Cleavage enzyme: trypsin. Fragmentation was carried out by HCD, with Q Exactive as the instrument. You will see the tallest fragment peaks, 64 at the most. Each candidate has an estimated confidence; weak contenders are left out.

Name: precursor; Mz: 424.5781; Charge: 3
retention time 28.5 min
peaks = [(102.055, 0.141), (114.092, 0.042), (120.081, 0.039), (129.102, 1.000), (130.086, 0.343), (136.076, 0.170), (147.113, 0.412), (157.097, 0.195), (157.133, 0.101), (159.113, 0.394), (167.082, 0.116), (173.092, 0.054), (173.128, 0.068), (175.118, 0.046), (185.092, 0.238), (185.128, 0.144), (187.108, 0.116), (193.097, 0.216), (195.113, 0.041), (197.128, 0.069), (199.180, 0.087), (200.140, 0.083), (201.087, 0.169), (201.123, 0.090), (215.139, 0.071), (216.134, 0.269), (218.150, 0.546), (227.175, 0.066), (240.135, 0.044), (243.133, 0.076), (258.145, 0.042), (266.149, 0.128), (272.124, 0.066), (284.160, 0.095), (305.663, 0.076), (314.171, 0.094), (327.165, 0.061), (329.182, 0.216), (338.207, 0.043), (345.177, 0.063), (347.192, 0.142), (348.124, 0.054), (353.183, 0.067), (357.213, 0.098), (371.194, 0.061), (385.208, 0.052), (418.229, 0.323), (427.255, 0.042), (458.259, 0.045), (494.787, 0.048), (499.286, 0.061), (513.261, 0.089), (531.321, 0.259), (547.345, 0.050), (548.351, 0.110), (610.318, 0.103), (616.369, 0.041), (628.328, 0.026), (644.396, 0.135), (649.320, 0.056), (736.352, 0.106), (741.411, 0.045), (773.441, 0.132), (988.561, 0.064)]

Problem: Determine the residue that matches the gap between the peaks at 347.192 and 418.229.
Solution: Taking the difference yields 71.037, in agreement with alanine (A), residue mass 71.037.

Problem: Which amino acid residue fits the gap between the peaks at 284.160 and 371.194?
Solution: They sit 87.034 apart, and that matches serine (S) (residue mass 87.032).

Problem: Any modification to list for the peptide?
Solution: No modification to report.

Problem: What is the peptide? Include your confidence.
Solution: PSVSKEILAEAK, probability 0.99

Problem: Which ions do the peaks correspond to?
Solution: {"147.11": "y1", "218.15": "y2", "347.19": "y3", "418.23": "y4", "644.40": "y6", "773.44": "y7", "988.56": "y9", "494.79": "y9(2+)", "185.09": "b2", "284.16": "b3", "371.19": "b4", "499.29": "b5", "628.33": "b6", "741.41": "b7", "129.10": "y1-H2O", "130.09": "y1-NH3", "200.14": "y2-H2O", "201.12": "y2-NH3", "329.18": "y3-H2O", "167.08": "b2-H2O", "266.15": "b3-H2O", "353.18": "b4-H2O", "610.32": "b6-H2O", "305.66": "b6-H2O(2+)", "157.10": "a2", "157.13": "int(LA-CO)", "159.11": "int(SV-CO)", "173.09": "int(AE-CO)", "185.13": "int(LA)", "187.11": "int(SV)", "199.18": "int(IL-CO)", "201.09": "int(AE)", "215.14": "int(EI-CO)", "216.13": "int(SK)", "227.18": "int(IL)", "240.14": "int(KE-H2O)", "243.13": "int(EI)", "258.15": "int(KE)", "272.12": "int(AEA)", "314.17": "int(LAE)", "327.17": "int(SKE-H2O)", "345.18": "int(SKE)", "385.21": "int(LAEA)", "427.26": "int(EILA)", "458.26": "int(SKEI)", "102.06": "immonium E"}

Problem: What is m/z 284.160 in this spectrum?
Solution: m/z 284.160 is due to b3, that is, the first 3 residues (PSV), charge 1+.

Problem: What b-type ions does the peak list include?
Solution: b2, b3, b4, b5, b6 and b7.